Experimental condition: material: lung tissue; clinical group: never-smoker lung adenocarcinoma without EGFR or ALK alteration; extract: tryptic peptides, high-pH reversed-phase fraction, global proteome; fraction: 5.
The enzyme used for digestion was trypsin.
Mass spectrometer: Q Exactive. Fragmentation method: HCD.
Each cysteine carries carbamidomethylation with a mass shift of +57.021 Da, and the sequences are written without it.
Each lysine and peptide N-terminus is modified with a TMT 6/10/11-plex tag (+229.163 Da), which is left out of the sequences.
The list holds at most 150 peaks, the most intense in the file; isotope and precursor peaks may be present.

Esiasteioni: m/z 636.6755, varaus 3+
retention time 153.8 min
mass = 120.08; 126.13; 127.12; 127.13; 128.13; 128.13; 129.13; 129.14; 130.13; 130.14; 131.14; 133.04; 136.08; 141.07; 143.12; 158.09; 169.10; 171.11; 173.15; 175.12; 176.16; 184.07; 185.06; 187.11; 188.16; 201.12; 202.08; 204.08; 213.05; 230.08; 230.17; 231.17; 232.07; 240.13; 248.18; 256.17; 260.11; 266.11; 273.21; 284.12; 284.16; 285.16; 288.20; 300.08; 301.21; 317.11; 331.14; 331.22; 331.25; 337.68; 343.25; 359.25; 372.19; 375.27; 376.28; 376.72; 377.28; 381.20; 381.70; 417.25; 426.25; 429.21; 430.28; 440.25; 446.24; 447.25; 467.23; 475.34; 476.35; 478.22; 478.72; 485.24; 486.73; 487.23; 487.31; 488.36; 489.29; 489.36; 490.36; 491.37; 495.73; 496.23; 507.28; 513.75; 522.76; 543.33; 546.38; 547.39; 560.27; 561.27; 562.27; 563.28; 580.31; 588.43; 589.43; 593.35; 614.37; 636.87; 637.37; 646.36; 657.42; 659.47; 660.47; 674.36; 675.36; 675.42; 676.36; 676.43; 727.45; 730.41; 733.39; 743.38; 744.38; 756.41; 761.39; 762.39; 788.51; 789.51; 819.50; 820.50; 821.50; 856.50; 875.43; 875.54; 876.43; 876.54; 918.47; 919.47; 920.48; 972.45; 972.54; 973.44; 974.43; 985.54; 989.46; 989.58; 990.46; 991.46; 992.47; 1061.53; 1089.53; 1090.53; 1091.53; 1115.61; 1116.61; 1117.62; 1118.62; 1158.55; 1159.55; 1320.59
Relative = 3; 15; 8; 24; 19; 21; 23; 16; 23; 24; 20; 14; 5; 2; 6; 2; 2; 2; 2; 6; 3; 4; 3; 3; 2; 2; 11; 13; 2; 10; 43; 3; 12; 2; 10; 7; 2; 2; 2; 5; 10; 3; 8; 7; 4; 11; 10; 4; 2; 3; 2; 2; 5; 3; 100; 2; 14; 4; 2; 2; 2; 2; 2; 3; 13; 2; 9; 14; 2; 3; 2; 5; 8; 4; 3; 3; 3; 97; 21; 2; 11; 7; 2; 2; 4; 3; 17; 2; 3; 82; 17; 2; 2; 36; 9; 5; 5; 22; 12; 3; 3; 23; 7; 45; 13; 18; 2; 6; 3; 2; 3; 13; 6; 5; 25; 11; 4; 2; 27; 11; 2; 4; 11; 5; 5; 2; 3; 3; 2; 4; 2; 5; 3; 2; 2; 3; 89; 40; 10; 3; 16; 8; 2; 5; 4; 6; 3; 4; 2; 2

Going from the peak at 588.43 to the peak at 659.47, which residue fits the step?
Gap: 71.04 | Match: alanine (A) | Residue mass: 71.04

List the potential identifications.
TDDLSNDVCAVLK
Reliability: 99%

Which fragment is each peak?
{"376.28": "y1", "489.36": "y2", "990.46": "b7", "561.27": "b3", "674.36": "b4", "230.17": "cleaved tag", "991.46": "b7 M+1", "588.43": "y3", "819.50": "y5", "761.39": "b5", "130.14": "tag reporter", "127.13": "tag reporter", "659.47": "y4", "130.13": "tag reporter", "129.13": "tag reporter", "128.13": "tag reporter", "490.36": "y2 M+1", "131.14": "tag reporter", "128.13": "tag reporter", "562.27": "b3 M+1", "129.14": "tag reporter", "1089.53": "b8", "126.13": "tag reporter", "377.28": "y1 M+1", "133.04": "imm C(cam)", "675.36": "b4 M+1", "446.24": "b2", "204.08": "internal-CA-CO", "743.38": "b5-H2O", "232.07": "internal-CA", "762.39": "b5 M+1", "202.08": "internal-SN", "820.50": "y5 M+1", "875.43": "b6", "317.11": "internal-SND", "230.08": "internal-ND", "992.47": "b7 M+2", "331.14": "internal-VCA", "589.43": "y3 M+1", "127.12": "tag reporter", "1090.53": "b8 M+1", "660.47": "y4 M+1", "143.12": "internal-AV-CO", "744.38": "b5-H2O M+1", "973.44": "b7-NH3", "876.43": "b6 M+1", "972.45": "b7-H2O", "331.22": "b1", "184.07": "internal-SN-H2O", "646.36": "a4", "231.17": "cleaved tag M+1", "733.39": "a5", "974.43": "b7-NH3 M+1", "1061.53": "a8", "821.50": "y5 M+2", "201.12": "internal-LS", "447.25": "b2 M+1", "676.36": "b4 M+2", "491.37": "y2 M+2", "563.28": "b3 M+2", "171.11": "internal-AV", "1091.53": "b8 M+2", "359.25": "y1-NH3", "1320.59": "b10", "260.11": "internal-VC"}

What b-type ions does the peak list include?
b1, b2, b3, b4, b5, b6, b7, b8 and b10.

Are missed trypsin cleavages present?
No missed sites.

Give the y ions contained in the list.
y1, y2, y3, y4 and y5.